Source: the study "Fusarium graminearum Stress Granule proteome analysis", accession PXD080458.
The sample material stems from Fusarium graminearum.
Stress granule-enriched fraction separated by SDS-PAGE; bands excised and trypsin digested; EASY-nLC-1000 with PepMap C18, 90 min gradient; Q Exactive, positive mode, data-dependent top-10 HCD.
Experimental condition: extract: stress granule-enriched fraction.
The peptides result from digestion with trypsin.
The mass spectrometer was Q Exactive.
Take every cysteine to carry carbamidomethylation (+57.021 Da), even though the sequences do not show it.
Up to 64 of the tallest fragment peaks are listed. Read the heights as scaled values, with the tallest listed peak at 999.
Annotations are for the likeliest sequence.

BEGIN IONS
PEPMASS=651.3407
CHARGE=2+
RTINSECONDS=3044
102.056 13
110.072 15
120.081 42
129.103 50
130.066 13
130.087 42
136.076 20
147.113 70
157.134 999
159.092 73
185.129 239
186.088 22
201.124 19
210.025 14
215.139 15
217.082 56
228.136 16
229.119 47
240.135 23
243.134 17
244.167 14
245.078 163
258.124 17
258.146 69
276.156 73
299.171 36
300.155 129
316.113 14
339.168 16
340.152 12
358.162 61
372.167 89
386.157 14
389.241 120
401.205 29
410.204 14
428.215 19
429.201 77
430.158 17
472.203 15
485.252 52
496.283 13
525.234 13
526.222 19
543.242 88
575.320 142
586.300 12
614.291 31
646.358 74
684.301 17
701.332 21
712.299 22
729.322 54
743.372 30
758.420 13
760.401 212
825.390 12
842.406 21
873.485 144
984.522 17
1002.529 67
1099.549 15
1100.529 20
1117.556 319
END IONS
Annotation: 102.056 imm(E), 129.103 y1-H2O, 130.087 y1-NH3, 147.113 y1, 157.134 a2, 159.092 imm(W), 185.129 b2, 186.088 internal-NA, 201.124 internal-ID-CO, 215.139 internal-EI-CO, 217.082 internal-DE-CO, 228.136 internal-IN, 229.119 internal-ID, 243.134 internal-EI, 245.078 internal-DE, 258.124 internal-AW, 258.146 y2-H2O, 276.156 y2, 299.171 internal-INA, 300.155 b3, 340.152 internal-IDE-H2O, 358.162 internal-IDE, 372.167 internal-NAW, 389.241 y3, 401.205 a4, 428.215 internal-EINA, 429.201 b4, 472.203 internal-DEIN, 485.252 internal-INAW, 575.320 y4, 646.358 y5, 743.372 y6-NH3, 760.401 y6, 873.485 y7, 984.522 y8-H2O, 1002.529 y8, 1099.549 y9-H2O, 1100.529 y9-NH3, 1117.556 y9
Leading candidate: AIDEINAWLEK
Posterior probability: 0.99
PTMs: none; Elemental formula: C59H92N14O19; Calculated monoisotopic mass: 1300.6663 Da; Matched intensity: 87%; Cleavages seen: 9 of 10; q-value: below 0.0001; From protein: Cytochrome b561 domain-containing protein (FUG_LOCUS35118, A0A4E9D2Q4); Organism: Gibberella zeae; Order not fixed by the main ion series: A1-I2